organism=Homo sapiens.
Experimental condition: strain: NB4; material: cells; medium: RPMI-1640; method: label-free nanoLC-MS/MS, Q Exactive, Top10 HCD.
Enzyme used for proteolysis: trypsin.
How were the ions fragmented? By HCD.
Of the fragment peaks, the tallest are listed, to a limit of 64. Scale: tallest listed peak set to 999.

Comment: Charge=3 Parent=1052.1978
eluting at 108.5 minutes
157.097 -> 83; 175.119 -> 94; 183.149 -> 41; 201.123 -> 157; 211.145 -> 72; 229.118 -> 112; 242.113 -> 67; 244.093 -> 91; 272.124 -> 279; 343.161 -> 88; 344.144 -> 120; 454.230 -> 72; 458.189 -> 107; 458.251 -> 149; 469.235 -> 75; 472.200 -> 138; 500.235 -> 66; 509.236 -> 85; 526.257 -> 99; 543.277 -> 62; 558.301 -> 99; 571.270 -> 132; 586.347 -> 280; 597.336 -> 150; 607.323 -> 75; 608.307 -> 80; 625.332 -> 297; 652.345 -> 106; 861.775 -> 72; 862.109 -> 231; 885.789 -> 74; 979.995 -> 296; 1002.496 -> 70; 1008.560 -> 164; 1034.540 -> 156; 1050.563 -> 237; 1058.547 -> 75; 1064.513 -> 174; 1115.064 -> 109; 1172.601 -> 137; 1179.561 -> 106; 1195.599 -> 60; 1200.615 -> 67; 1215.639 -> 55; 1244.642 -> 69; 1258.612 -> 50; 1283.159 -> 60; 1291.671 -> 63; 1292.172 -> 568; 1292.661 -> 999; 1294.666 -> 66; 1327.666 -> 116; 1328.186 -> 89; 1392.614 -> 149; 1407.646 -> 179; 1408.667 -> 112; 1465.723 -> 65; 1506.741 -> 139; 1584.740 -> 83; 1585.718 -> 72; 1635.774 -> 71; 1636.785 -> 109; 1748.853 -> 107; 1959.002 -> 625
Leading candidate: GVDLDAPGSINGVPLLEVDLDSFEDKPWR with an M+1 precursor [90%]
Modifications: none
Elemental formula: C141H217N35O47
Share of listed intensity explained: 59%
Backbone bonds with an ion: 16 of 28
Measured neutral mass: 3153.572 Da (M+1 peak)
Order not fixed by the main ion series: G1-V2, L4-D5, P7-I10, N11-V13, D19-L20, S22-D25, P27-W28
Annotation:
mz,ion
157.10,b2
175.12,y1
183.15,internal PL-28
201.12,internal SI
211.15,internal PL
229.12,internal DL
242.11,internal PGS
272.12,b3
344.14,internal DLD
458.25,y3
500.24,b5
543.28,a6
571.27,b6
586.35,y4
980.00,y16(2+)
1064.51,y8
1115.06,y19(2+)
1179.56,y9
1195.60,b13
1283.16,y23-18(2+)
1292.17,y23(2+)
1292.66,b14
1327.67,y24(2+)
1407.65,y11
1506.74,y12
1635.77,y13
1636.79,y13 iso1
1748.85,y14
1959.00,y16